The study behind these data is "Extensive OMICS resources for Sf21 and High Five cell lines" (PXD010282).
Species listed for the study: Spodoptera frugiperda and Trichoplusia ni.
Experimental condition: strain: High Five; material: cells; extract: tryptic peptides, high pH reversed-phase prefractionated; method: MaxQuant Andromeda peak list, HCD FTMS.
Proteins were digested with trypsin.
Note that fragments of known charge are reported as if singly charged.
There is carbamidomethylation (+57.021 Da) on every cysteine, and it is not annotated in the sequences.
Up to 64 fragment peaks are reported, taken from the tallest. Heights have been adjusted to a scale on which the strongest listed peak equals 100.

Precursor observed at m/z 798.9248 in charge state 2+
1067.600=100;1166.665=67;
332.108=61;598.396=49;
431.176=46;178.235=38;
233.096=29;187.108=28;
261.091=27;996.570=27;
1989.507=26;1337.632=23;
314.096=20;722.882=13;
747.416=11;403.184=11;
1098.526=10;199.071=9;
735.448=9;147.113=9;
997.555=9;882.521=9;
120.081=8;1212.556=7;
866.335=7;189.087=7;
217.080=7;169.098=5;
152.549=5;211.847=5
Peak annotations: 147.113 is y1 +K, 598.396 is y5, 735.448 is y6 +H, 882.521 is y7 +F, 996.570 is y8 +N, 1067.600 is y9 +A, 1166.665 is y10 +V, 217.080 is b2 +DT, 332.108 is b3 +D, 431.176 is b4 +V, 1337.632 is b12, 199.071 is b2-H2O, 314.096 is b3-H2O, 189.087 is a2, 403.184 is a4, 120.081 is immonium F
Hits:
#1 DTDVVANFHPQIIK, confident, 99%
Elemental formula: C72H113N19O22
Calculated monoisotopic mass: 1595.8308 Da
Precursor mass error: +2.7 ppm
Intensity explained: 68%
Bonds covered: 10 of 13
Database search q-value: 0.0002
Neutral mass: 1595.835 Da
Residues whose order the peaks leave open: D1-T2, P10-I12